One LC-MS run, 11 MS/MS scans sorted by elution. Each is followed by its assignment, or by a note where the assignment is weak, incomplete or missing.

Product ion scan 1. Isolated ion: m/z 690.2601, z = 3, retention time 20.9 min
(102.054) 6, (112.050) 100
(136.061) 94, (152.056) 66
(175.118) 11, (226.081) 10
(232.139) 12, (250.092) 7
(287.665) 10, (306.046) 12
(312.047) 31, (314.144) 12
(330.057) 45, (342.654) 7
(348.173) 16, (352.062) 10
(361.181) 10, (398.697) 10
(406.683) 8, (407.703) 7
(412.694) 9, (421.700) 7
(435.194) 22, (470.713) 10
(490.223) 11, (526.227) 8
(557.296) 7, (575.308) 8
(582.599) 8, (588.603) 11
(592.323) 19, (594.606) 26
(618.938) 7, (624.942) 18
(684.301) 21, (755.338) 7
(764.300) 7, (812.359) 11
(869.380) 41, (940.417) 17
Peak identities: 175.118 y1 +R, 232.139 y2 +G, 361.181 y3 +E, 490.223 y4 +E, 314.144 y5^2 +H, 684.301 y6 +G, 342.654 y6^2, 755.338 y7 +A, 812.359 y8 +G, 406.683 y8^2, 869.380 y9 +G, 435.194 y9^2, 940.417 y10 +A, 470.713 y10^2, 526.227 y11-18^2, 575.308 b4-98, 102.054 E immonium
Potential peptides:
* [TMTpro]-GS[Phospho]SGC[Carbamidomethyl]S[Phospho]EAGGAGHEEGR (0.55)
* [TMTpro]-GSS[Phospho]GC[Carbamidomethyl]S[Phospho]EAGGAGHEEGR (0.40)
Same sequence; the site is what is uncertain.

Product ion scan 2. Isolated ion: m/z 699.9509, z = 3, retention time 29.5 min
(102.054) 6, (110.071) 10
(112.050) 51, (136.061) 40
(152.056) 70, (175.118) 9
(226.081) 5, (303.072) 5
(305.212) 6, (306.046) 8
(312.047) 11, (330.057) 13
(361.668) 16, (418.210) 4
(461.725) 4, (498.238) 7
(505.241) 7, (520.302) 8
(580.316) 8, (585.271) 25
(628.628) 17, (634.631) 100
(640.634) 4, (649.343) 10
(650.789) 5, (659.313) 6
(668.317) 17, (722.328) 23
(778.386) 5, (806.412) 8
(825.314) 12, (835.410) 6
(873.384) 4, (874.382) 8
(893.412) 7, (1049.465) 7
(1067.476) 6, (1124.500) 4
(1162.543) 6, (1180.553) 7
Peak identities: 175.118 y1 +R, 520.302 b2 +[TMTpro]-SQ, 649.343 b3 +E, 778.386 b4 +E, 893.412 b5 +D, 1067.476 b7 +SS, 1180.553 b8 +L, 659.313 b9^2 +H, 1049.465 b7-18, 1162.543 b8-18, 102.054 E immonium, 110.071 H immonium, 305.212 intact tag
Potential peptides:
* [TMTpro]-SQEEDSSLHS[Phospho]NASS[Phospho]R (0.35)
* [TMTpro]-SQEEDSSLHS[Phospho]NAS[Phospho]SR (0.35)
* [TMTpro]-SQEEDSSLHSNAS[Phospho]S[Phospho]R (0.15)
* something else (0.15)
Same sequence; the site is what is uncertain.

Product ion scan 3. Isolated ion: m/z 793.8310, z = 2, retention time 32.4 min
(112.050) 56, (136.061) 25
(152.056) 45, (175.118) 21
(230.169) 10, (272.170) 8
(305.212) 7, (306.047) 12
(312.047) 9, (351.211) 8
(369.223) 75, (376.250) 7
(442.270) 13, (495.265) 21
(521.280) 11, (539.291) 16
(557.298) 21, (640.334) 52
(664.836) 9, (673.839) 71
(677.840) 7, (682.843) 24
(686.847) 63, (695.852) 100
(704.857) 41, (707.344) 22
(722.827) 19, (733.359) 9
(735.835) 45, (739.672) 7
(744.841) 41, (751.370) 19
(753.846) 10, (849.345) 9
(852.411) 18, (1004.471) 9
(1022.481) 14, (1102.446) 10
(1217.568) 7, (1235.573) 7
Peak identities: 175.118 y1 +R, 272.170 y2 +P, 369.223 y3 +P, 849.345 y7, 442.270 b1 +[TMTpro]-H, 557.298 b2 +D, 351.211 y3-18, 751.370 y7-98, 539.291 b2-18, 640.334 b3-98, 852.411 b5-98, 744.841 p-98^2, 305.212 intact tag
Potential peptides:
* [TMTpro]-HDT[Phospho]PDTS[Phospho]PPR (0.95)
* [TMTpro]-HDT[Phospho]PDT[Phospho]SPPR (0.05)
Same sequence; the site is what is uncertain.
Calculated monoisotopic mass: 1585.6500 Da | Error: -1.6 ppm | Bond coverage: 6 of 9 | Stretches of unproven order: P4-S7

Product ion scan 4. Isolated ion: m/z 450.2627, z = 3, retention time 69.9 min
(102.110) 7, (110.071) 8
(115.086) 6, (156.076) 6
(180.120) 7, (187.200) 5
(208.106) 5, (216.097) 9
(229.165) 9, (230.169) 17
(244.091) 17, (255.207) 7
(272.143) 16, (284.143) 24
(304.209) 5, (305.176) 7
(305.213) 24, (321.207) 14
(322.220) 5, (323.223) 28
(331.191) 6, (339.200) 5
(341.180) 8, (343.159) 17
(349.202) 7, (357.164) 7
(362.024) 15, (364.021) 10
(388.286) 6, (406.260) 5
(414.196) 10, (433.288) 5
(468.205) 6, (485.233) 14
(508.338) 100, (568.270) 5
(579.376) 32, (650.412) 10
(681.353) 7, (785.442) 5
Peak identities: 508.338 y2 +GK[TMTpro], 579.376 y3 +A, 650.412 y4 +A, 244.091 b2 +NE, 343.159 b3 +V, 414.196 b4 +A, 485.233 b5 +A, 468.205 b5-17, 681.353 b7-18, 216.097 a2, 305.213 intact tag
Potential peptides:
* NEVAALTAAGK[TMTpro] (0.99)
Calculated monoisotopic mass: 1347.7683 Da | Error: -1.5 ppm | Bond coverage: 7 of 10 | Stretches of unproven order: N1-E2, L6-T7, G10-K11

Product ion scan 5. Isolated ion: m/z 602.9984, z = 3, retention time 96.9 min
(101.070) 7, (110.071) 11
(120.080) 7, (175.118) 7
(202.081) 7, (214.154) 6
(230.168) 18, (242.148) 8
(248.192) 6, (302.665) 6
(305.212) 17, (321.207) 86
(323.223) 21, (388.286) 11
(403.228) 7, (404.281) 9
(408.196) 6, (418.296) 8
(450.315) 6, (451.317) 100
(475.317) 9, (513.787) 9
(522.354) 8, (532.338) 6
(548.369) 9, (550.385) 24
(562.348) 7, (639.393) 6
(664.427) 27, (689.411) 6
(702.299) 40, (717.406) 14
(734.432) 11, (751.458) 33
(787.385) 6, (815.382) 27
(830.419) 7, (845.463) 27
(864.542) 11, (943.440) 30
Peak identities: 451.317 y1 +K[TMTpro], 550.385 y2 +V, 664.427 y3 +N, 751.458 y4 +S, 864.542 y5 +I, 702.299 b3 +[TMTpro]-S[Phospho]TE, 815.382 b4 +L, 943.440 b5 +Q, 734.432 y4-17, 717.406 b4-98, 845.463 b5-98, 787.385 a4, 202.081 internal SN, 214.154 internal LQ-28, 242.148 internal LQ, 101.070 Q immonium, 305.212 intact tag
Potential peptides:
* [TMTpro]-S[Phospho]TELQISNVK[TMTpro] (0.60)
* [TMTpro]-ST[Phospho]ELQISNVK[TMTpro] (0.40)
Same sequence; the site is what is uncertain.

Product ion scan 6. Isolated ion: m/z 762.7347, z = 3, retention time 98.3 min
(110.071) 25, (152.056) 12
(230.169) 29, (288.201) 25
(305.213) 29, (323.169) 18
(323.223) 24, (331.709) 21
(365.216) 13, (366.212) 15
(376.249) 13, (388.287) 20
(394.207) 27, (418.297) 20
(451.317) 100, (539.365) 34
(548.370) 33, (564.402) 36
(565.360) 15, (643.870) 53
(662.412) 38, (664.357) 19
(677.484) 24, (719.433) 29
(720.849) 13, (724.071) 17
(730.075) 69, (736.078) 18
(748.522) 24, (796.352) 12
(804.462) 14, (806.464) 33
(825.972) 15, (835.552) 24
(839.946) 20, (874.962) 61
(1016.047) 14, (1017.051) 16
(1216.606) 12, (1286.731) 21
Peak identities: 451.317 y1 +K[TMTpro], 564.402 y2 +L, 677.484 y3 +L, 748.522 y4 +A, 835.552 y5 +S, 376.249 b1 +[TMTpro]-A, 1216.606 b9-98, 720.849 b11-98^2, 796.352 b12-18^2, 730.075 p-98^3, 110.071 H immonium, 305.213 intact tag
Potential peptides:
* [TMTpro]-ASS[Phospho]LNENVDHSALLK[TMTpro] (0.50)
* [TMTpro]-AS[Phospho]SLNENVDHSALLK[TMTpro] (0.40)
Same sequence; the site is what is uncertain.

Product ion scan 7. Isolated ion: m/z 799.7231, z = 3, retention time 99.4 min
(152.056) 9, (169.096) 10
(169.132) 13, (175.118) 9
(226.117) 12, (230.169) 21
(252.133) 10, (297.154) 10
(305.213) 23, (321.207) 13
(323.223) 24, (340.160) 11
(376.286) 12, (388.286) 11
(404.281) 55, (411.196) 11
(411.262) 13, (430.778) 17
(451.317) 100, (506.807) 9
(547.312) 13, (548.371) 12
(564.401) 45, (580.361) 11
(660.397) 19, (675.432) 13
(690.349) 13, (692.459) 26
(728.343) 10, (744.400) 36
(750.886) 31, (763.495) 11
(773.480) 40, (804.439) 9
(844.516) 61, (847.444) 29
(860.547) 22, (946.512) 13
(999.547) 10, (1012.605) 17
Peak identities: 451.317 y1 +K[TMTpro], 564.401 y2 +L, 692.459 y3 +Q, 763.495 y4 +A, 860.547 y5 +P, 430.778 y5^2, 404.281 b1 +[TMTpro]-V, 675.432 y3-17, 744.400 b4-98, 376.286 a1, 169.096 internal PA, 297.154 internal PAQ, 305.213 intact tag
Potential peptides:
* [TMTpro]-VPC[Carbamidomethyl]T[Phospho]PVAC[Carbamidomethyl]ST[Phospho]PAQLK[TMTpro] (0.55)
* [TMTpro]-VPC[Carbamidomethyl]T[Phospho]PVAC[Carbamidomethyl]S[Phospho]TPAQLK[TMTpro] (0.40)
Same sequence; the site is what is uncertain.

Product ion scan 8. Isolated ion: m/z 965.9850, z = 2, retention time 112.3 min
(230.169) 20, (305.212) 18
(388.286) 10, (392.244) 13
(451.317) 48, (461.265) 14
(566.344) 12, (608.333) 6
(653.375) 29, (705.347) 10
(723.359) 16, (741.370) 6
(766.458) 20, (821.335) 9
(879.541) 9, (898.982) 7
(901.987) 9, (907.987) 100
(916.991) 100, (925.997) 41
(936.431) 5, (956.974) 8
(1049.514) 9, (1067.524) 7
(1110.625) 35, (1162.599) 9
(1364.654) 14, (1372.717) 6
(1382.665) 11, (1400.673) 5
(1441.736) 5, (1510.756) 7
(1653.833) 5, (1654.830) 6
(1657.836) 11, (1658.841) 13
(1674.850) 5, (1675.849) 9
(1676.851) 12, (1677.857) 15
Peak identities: 451.317 y1 +K[TMTpro], 566.344 y2 +D, 653.375 y3 +S, 766.458 y4 +L, 879.541 y5 +L, 1110.625 y8 +GSS, 1372.717 y10 +FD, 392.244 b1 +[TMTpro]-S, 821.335 b4 +S[Phospho]FD, 1441.736 y11-98, 461.265 b2-98, 608.333 b3-98, 723.359 b4-98, 1067.524 b8-98, 1382.665 b11-98, 916.991 p-98^2, 956.974 p-18^2, 305.212 intact tag
Potential peptides:
* [TMTpro]-SS[Phospho]FDGSSLLSDK[TMTpro] (0.99)
Calculated monoisotopic mass: 1929.9582 Da | Error: -1.4 ppm | Bond coverage: 8 of 11 | Stretches of unproven order: F3-D4, G5-S7

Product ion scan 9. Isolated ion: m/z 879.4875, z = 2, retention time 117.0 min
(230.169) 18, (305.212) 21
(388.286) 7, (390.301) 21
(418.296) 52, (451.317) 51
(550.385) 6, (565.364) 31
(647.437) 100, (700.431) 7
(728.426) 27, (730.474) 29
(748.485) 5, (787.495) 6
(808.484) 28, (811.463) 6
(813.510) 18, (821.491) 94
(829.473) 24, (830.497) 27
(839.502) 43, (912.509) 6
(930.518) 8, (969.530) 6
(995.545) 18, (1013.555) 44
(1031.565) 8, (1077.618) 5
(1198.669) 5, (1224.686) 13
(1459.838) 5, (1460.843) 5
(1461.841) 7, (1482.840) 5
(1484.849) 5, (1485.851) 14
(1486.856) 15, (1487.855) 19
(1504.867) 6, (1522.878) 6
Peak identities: 451.317 y1 +K[TMTpro], 550.385 y2 +V, 647.437 y3 +P, 418.296 b1 +[TMTpro]-I, 565.364 b2 +F, 728.426 b3 +Y, 829.473 b4 +T, 930.518 b5 +T, 730.474 y4-98, 811.463 b4-18, 912.509 b5-18, 1013.555 b6-98, 390.301 a1, 700.431 a3, 830.497 p-98^2, 305.212 intact tag
Potential peptides:
* [TMTpro]-IFYTTT[Phospho]PVK[TMTpro] (0.90)
* [TMTpro]-IFYTT[Phospho]TPVK[TMTpro] (0.05)
Same sequence; the site is what is uncertain.
Calculated monoisotopic mass: 1756.9662 Da | Error: -3.3 ppm | Bond coverage: 8 of 8 | Stretches of unproven order: none

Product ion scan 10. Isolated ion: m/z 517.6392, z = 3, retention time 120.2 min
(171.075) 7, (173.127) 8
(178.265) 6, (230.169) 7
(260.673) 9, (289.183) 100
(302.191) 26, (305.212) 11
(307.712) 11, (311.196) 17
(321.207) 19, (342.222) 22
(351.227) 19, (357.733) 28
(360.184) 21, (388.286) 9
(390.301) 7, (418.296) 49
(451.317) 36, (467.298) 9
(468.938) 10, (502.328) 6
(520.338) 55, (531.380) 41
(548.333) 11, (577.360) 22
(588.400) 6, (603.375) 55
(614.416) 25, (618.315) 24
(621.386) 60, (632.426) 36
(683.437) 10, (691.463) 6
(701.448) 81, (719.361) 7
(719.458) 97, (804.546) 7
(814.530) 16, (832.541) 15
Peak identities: 451.317 y1 +K[TMTpro], 618.315 y2 +S[Phospho], 719.361 y3 +T, 360.184 y3^2, 418.296 b1 +[TMTpro]-L, 531.380 b2 +L, 632.426 b3 +T, 719.458 b4 +S, 832.541 b5 +I, 520.338 y2-98, 260.673 y2-98^2, 621.386 y3-98, 311.196 y3-98^2, 614.416 b3-18, 701.448 b4-18, 814.530 b5-18, 390.301 a1, 691.463 a4, 804.546 a5, 305.212 intact tag
Potential peptides:
* [TMTpro]-LLTSITS[Phospho]K[TMTpro] (0.99)
Calculated monoisotopic mass: 1549.8978 Da | Error: -1.3 ppm | Bond coverage: 7 of 7 | Stretches of unproven order: none

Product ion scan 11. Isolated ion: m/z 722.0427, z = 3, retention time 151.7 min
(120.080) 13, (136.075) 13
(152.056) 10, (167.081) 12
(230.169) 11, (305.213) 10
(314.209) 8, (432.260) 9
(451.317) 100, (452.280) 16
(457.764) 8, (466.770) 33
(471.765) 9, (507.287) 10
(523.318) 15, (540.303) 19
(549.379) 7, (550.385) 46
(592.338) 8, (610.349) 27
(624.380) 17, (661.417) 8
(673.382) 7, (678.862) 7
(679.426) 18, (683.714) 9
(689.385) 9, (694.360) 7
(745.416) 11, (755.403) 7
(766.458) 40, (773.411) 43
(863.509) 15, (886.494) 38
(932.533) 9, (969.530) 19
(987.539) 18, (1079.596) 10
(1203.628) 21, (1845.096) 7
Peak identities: 451.317 y1 +K[TMTpro], 550.385 y2 +V, 679.426 y3 +E, 766.458 y4 +S, 863.509 y5 +P, 432.260 y5^2, 452.280 b1 +[TMTpro]-F, 523.318 b2 +A, 610.349 b3 +S, 773.411 b4 +Y, 886.494 b5 +L, 987.539 b6 +T, 661.417 y3-18, 932.533 y6-98, 466.770 y6-98^2, 1079.596 y7-98, 540.303 y7-98^2, 592.338 b3-18, 755.403 b4-18, 969.530 b6-18, 1203.628 b8-98, 745.416 a4, 689.385 p-98^3, 120.080 F immonium, 136.075 Y immonium, 305.213 intact tag
Potential peptides:
* [TMTpro]-FASYLTFS[Phospho]PSEVK[TMTpro] (0.99)
Calculated monoisotopic mass: 2163.1150 Da | Error: -4.0 ppm | Bond coverage: 11 of 12 | Stretches of unproven order: F7-S8

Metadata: Phosphoproteomics runs (pSer/pThr/pTyr) of TMT-labelled multiplexed samples, acquired in several TMT batches, each fractionated before LC-MS. Experimental condition: fraction: 1. Proteins were proteolysed with trypsin. The method of fragmentation was HCD.